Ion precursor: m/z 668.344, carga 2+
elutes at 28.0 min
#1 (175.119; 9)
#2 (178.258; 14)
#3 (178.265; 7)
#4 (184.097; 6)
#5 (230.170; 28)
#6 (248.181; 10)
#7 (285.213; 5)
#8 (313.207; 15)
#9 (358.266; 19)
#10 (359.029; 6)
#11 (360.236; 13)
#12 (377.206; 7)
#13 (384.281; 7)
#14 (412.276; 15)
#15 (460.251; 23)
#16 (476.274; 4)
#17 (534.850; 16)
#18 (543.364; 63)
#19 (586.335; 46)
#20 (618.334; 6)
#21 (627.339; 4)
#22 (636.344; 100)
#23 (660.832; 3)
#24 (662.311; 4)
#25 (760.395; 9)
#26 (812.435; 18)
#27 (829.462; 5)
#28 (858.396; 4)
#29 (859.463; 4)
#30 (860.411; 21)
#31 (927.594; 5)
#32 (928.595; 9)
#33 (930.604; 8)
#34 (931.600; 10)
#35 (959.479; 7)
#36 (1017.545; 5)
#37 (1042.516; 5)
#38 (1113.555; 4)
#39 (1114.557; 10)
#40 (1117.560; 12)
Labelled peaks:
ion	m/z
y_1	175.12
whole tag	230.17
b_1	377.21
b_2-CH4SO	412.28
y_3	460.25
b_2	476.27
p-CH4SO++	636.34
y_5	662.31
b_6-CH4SO	812.44
y_7	860.41
y_8	959.48
Rank 1: [TMT6plex]-M[Oxidation]VPTSDK[Succinyl]GR
Est. probability: 0.40
Other contenders: something unlisted [0.60]
Observed mass: 1334.673 Da

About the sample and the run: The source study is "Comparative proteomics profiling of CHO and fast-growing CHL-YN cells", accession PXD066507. Sample origin: Cricetulus griseus. Conditions of this sample: tmt channels: CHO-K1-IgG cells, CHL-YN-IgG cells, lung tissue (triplicates); fraction: 24. Digest: trypsin. For these measurements the instrument was Orbitrap Fusion Lumos and fragmentation was done by HCD.